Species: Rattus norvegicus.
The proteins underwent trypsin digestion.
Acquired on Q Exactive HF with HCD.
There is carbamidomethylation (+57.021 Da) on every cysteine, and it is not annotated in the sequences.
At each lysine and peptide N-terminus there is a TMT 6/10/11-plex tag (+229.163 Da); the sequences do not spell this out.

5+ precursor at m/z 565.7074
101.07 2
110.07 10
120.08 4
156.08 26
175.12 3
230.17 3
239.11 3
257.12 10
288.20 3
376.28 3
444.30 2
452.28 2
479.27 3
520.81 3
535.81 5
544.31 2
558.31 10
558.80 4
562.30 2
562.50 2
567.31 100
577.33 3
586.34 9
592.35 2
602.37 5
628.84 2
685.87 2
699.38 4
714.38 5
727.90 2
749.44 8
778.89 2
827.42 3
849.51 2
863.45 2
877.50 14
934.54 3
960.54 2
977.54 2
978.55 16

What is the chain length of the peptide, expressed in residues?
It has 20 residues.

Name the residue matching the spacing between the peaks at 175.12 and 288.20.
The gap comes to 113.08. The residue that fits is leucine or isoleucine (L/I), residue mass 113.08.

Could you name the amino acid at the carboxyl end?
Arginine (R)

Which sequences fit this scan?
ERPPTFLTPEGNESHKEELR (prob. 99%)

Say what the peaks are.
110.07 = imm. H; 120.08 = imm. F; 175.12 = y1; 230.17 = cleaved tag; 288.20 = y2; 452.28 = y5++; 479.27 = b6++; 520.81 = y6++; 535.81 = b7++; 562.30 = precursor-NH3^5; 562.50 = precursor-NH3^5 13C; 577.33 = b8-H2O++; 586.34 = b8++; 628.84 = y8++; 685.87 = y9++; 699.38 = b10++; 714.38 = y10++; 727.90 = b11++; 778.89 = y11++; 827.42 = y12++